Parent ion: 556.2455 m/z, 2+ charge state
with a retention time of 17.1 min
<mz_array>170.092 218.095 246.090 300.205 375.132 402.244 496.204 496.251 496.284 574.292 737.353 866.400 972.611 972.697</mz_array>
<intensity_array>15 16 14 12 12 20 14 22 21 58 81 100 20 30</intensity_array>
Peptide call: NMEYGDQVR (prob. 99%)
Formula: C45H70N14O17S | Calculated monoisotopic mass: 1110.4764 Da | Intensity explained: 69% | Cleavages seen: 4 of 8 | From protein: Uncharacterized protein (SS50377_14225, V6LLT6) | Protein positions: 291-299 | Protein's organism: Spironucleus salmonicida | Observed mass: 1110.476 Da
Marked peaks: a2 218.095, b2 246.090, b3 375.132, y3 402.244, y5 574.292, y6 737.353, y7 866.400

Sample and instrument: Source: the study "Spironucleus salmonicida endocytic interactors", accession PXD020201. The biological source of the sample is Spironucleus salmonicida. Sample details: extract: native anti-HA co-immunoprecipitation eluate. Digestion: trypsin. For these measurements the instrument was Orbitrap Fusion Lumos.